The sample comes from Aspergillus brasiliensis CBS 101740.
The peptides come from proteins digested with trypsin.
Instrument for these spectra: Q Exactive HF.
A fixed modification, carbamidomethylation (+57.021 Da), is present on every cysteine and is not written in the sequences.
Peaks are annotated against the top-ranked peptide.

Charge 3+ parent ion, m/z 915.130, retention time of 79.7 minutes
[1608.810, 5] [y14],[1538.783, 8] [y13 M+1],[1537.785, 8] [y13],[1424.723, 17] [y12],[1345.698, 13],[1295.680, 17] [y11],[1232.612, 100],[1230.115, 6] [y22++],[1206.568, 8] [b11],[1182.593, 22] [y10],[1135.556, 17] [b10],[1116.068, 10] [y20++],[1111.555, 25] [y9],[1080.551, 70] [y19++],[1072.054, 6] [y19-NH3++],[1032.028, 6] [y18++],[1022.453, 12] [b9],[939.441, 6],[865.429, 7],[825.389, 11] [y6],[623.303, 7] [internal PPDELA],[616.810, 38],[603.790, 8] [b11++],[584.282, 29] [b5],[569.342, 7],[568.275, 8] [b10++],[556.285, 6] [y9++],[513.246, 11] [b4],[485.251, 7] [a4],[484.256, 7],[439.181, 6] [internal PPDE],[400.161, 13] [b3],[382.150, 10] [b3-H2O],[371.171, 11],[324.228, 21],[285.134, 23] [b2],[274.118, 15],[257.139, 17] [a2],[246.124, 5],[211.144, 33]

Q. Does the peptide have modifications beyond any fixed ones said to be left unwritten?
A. No, none.

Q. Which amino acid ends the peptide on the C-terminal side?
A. Arginine, i.e. R.

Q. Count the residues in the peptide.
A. The peptide has 24 residues.

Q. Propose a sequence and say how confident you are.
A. HFDIAPPDELALELAGTKYENMLR, 0.99
Likely interfering peptide: SWPILPPQDTSLAEFK, 2+, precursor 914.98. Ions: b2 274.118, b3 371.171, b4 484.256, y11 1232.612, y12 1345.698